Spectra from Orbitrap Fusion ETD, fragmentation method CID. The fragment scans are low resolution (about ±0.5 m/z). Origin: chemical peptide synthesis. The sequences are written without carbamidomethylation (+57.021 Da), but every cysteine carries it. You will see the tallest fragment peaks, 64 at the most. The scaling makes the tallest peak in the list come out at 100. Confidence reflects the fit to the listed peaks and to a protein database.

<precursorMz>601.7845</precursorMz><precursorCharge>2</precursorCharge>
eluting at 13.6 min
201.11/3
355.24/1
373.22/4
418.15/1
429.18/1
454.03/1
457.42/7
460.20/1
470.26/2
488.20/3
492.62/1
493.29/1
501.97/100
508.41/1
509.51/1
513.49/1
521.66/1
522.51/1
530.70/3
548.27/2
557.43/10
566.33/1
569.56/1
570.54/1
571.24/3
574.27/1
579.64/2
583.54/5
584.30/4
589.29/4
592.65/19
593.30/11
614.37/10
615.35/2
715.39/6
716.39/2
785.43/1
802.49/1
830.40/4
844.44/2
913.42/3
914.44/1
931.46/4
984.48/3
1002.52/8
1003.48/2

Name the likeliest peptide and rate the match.
AAESETPGKSPE, 0.95

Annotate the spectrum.
614.37 is y6 | 931.46 is y9 | 530.70 is y10++ | 488.20 is b5 | 589.29 is b6 | 913.42 is y9-H2O | 457.42 is y9-H2O++ | 557.43 is y11-H2O++ | 571.24 is b6-H2O | 592.65 is p-H2O++ | 615.35 is y6 iso1

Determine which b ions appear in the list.
b5 and b6.

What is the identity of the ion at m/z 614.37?
The ion y6 gives the peak at m/z 614.37; it corresponds to the last 6 residues (PGKSPE), charge 1+.